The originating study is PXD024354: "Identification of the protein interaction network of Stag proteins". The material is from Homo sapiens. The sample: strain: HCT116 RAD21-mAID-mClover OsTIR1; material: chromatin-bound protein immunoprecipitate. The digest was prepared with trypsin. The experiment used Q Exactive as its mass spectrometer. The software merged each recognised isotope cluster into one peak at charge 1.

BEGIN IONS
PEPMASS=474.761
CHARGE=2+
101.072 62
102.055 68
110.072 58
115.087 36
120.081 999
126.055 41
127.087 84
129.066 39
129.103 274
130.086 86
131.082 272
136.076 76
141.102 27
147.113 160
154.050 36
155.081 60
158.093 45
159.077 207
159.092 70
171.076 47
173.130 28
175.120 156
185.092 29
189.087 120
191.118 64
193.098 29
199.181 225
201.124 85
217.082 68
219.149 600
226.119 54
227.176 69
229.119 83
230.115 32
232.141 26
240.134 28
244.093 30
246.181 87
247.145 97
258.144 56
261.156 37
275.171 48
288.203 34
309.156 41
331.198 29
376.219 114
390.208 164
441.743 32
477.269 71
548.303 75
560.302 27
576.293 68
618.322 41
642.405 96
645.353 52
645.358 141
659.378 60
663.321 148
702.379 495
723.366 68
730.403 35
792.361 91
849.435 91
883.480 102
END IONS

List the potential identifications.
1. VFGPATTQK (prob. 0.99)

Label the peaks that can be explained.
imm. F	120.08
a2	219.15
y7	702.38
y1-H2O	129.10
y1	147.11
y6	645.36
y3	376.22
b2	247.15
y1-NH3	130.09
GP-CO internal	127.09
y5	548.30
y4	477.27
imm. Q	101.07
GP internal	155.08
y2-NH3	258.14
GPA internal	226.12
y2	275.17
TQ internal	230.12

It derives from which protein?
Kinesin-like protein KIF20B (KIF20B, Q96Q89), residues 118 to 126.